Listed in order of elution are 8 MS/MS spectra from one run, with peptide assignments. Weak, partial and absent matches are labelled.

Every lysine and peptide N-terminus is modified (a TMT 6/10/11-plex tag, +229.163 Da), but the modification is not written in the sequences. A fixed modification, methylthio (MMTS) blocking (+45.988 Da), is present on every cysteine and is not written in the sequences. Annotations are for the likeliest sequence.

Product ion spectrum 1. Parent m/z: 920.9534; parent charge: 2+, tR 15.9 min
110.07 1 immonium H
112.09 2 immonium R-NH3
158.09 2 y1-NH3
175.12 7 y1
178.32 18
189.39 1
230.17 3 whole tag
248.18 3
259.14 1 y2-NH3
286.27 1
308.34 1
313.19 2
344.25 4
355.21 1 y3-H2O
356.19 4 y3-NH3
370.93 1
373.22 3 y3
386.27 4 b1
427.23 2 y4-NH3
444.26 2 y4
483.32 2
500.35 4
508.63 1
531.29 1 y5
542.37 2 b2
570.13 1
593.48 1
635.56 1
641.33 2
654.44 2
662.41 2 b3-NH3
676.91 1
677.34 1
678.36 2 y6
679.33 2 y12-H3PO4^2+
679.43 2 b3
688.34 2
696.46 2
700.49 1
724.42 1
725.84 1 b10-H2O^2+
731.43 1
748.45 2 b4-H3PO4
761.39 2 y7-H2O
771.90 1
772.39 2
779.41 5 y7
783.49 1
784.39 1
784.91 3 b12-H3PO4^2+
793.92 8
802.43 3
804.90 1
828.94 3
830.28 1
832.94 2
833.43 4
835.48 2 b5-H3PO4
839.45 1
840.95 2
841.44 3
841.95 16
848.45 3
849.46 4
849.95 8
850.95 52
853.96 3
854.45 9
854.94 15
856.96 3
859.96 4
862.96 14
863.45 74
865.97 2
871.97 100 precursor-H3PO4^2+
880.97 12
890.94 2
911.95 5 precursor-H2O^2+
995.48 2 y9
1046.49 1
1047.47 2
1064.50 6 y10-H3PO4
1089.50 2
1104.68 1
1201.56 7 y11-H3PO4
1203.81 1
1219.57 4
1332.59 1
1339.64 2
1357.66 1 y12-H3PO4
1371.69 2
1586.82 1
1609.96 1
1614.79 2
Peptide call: RRHS[Phospho]SETFSAPTR, probable, 95%
Mass error: -1.2 ppm
Matched intensity: 35%
Backbone bonds with an ion: 10 of 12

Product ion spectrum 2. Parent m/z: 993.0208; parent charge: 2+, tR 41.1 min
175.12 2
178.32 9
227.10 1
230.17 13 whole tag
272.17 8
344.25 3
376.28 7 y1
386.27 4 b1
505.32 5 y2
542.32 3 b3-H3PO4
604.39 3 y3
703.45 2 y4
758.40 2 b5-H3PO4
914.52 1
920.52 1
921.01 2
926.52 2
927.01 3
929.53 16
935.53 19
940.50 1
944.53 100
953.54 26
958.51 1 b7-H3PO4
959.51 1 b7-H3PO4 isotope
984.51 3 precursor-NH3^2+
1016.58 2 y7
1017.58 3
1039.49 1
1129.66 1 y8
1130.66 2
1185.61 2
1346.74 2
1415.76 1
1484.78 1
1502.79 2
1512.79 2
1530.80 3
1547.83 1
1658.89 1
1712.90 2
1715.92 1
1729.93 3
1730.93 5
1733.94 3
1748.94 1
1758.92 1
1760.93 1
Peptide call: RSS[Phospho]SELSPEVVEK, unlikely, 35% / RS[Phospho]SSELSPEVVEK, unlikely, 30% / RSSS[Phospho]ELSPEVVEK, unlikely, 25%

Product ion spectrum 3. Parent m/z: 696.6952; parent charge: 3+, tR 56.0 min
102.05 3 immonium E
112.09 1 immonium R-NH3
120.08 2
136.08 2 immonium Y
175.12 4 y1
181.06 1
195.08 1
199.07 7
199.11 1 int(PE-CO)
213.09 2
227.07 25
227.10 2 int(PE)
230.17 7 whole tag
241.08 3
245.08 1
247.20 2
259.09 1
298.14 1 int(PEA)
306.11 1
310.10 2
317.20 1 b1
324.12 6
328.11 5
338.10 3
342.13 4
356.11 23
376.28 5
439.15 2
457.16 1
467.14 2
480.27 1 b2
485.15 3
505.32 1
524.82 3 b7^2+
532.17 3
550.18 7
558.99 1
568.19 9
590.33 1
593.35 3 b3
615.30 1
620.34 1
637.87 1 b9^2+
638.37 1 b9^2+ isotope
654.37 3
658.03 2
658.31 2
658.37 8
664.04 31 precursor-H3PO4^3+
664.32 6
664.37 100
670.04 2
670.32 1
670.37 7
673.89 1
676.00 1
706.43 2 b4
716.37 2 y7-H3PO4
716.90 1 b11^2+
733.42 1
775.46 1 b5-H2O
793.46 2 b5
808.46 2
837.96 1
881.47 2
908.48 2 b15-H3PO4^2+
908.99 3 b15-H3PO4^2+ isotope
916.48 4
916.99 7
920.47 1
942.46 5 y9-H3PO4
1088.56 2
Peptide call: SYLLSVRPEASLS[Phospho]SNR, possible, 50% / SYLLSVRPEASLSS[Phospho]NR, possible, 45% / SYLLSVRPEAS[Phospho]LSSNR, unlikely, 5%

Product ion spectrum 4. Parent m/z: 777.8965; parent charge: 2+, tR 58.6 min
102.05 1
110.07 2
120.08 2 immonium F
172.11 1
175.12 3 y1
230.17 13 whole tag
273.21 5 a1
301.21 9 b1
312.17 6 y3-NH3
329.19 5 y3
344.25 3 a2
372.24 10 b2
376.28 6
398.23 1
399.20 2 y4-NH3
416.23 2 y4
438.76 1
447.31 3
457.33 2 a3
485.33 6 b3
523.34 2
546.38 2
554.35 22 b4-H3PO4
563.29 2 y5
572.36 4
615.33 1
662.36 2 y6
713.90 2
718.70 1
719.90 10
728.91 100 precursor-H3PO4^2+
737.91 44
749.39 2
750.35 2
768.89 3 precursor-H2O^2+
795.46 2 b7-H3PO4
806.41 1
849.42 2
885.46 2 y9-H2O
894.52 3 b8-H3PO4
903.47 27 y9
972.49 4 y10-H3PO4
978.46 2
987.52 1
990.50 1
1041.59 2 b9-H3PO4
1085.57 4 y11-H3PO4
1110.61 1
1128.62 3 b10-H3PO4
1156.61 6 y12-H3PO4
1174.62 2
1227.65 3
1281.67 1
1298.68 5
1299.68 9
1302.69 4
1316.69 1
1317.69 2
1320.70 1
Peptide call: AALS[Phospho]PGSVFSPGR, confident, 99%
Mass error: -1.4 ppm
Matched intensity: 67%
Backbone bonds with an ion: 9 of 12

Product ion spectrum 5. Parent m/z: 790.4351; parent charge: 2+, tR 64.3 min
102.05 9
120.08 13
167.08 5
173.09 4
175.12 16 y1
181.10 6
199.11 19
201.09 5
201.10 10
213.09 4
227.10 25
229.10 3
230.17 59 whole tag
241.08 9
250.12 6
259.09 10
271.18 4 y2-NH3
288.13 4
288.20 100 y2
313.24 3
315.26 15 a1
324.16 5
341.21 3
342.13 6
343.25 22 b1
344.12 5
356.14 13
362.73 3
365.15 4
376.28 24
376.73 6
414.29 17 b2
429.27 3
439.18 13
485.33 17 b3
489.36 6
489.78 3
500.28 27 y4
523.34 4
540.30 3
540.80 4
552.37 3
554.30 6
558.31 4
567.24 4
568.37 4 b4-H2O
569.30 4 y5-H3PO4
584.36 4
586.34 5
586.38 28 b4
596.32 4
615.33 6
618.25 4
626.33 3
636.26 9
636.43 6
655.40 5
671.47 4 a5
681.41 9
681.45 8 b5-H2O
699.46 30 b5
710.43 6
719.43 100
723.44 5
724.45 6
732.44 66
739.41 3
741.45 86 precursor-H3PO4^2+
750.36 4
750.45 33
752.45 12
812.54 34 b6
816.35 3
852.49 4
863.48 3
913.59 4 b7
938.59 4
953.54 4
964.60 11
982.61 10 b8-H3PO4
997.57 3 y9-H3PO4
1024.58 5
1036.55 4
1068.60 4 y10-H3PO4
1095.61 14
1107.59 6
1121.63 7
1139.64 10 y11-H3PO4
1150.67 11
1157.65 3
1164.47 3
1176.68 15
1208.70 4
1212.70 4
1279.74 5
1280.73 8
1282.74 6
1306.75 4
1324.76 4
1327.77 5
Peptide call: IAATILTS[Phospho]PDLR, confident, 99%
Mass error: -1.8 ppm
Matched intensity: 42%
Backbone bonds with an ion: 10 of 11

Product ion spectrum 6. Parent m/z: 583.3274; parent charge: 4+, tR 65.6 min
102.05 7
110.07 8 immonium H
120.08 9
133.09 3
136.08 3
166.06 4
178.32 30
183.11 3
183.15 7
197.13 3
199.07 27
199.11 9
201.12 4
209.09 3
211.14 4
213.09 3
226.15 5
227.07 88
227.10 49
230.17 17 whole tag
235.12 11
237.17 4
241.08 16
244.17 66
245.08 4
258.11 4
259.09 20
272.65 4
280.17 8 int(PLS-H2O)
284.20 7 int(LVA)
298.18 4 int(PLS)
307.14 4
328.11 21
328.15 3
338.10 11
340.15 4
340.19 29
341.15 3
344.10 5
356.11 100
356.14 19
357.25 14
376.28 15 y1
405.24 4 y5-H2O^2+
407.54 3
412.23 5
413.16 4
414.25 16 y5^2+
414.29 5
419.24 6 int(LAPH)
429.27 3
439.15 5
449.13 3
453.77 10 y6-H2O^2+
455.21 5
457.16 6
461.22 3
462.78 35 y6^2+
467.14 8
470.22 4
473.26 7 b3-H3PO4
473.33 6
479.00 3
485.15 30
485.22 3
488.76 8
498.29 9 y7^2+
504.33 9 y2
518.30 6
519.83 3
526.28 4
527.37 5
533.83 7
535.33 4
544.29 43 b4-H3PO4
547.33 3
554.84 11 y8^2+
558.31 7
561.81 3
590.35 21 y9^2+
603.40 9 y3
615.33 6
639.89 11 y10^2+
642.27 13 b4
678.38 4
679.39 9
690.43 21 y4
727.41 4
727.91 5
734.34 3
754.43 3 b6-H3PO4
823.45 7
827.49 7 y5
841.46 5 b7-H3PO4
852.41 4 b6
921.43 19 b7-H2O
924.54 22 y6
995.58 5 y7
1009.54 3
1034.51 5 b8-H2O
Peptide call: SSS[Phospho]APLSLVALAPHSVQK, possible, 45% / SS[Phospho]SAPLSLVALAPHSVQK, possible, 40% / S[Phospho]SSAPLSLVALAPHSVQK, unlikely, 15%

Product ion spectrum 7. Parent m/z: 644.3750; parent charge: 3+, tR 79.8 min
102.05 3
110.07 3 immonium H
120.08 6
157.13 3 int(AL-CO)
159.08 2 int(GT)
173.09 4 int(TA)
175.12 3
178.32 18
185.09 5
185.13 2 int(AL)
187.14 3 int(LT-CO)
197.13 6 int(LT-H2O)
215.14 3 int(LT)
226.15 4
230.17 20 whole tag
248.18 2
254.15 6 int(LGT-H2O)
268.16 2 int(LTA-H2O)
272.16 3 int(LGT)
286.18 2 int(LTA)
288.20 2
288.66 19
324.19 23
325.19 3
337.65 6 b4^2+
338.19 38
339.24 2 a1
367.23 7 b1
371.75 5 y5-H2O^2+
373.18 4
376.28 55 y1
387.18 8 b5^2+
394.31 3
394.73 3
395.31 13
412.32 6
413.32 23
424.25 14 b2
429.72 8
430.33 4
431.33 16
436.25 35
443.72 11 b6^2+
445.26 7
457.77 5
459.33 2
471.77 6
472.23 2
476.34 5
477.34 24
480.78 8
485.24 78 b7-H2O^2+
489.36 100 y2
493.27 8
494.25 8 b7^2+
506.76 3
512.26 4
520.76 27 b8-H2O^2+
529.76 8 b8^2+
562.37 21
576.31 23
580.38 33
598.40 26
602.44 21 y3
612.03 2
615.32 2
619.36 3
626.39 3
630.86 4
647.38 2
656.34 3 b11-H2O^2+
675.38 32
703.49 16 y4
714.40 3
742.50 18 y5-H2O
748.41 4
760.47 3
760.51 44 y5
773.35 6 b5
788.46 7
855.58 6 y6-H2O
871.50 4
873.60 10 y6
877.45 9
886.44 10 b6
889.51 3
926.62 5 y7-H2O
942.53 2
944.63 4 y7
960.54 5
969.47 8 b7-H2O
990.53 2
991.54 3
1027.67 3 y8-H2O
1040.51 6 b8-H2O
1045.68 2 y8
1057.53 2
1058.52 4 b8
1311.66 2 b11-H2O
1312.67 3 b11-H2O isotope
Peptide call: HGCTVLTALGTILK, probable, 90%
Mass error: -6.1 ppm
Matched intensity: 52%
Backbone bonds with an ion: 12 of 13

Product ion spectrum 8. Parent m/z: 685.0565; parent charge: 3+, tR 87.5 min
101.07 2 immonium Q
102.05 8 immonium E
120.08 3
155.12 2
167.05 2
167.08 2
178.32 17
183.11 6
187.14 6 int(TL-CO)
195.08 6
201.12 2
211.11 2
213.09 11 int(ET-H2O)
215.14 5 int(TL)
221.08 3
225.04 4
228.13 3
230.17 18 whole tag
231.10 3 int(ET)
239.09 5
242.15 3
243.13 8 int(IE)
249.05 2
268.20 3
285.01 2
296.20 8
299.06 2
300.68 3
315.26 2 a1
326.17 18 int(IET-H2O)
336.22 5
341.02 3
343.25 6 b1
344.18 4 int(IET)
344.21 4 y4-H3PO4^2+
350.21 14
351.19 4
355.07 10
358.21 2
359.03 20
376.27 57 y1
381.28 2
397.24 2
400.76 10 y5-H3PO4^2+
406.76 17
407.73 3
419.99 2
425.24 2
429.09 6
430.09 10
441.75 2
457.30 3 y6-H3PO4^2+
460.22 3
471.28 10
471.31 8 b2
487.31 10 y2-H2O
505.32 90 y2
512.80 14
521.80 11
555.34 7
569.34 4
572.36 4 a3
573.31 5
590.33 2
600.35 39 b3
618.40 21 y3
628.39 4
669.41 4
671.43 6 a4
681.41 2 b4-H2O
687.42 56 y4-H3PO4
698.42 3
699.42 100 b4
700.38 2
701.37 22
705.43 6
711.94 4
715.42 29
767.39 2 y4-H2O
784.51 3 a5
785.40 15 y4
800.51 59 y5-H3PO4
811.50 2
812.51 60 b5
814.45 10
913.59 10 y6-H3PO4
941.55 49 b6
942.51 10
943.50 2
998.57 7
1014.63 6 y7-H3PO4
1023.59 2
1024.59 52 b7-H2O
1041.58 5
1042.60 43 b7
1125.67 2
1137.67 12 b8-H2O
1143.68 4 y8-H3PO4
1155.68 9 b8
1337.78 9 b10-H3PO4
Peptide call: LQEVIETLLS[Phospho]LEK, confident, 99%
Mass error: -2.4 ppm
Matched intensity: 70%
Backbone bonds with an ion: 12 of 12

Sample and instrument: The biological material was derived from Mus musculus. Sample conditions: strain: C57BL/6J; material: quadriceps muscle; extract: TiO2 phosphopeptide enrichment (acetyl-lysine flow-through); sex: female; mixed groups: young, aged, aged + Corylin, pooled reference. Protein digestion was performed with trypsin. The mass spectrometer used for acquisition was Orbitrap Fusion Lumos.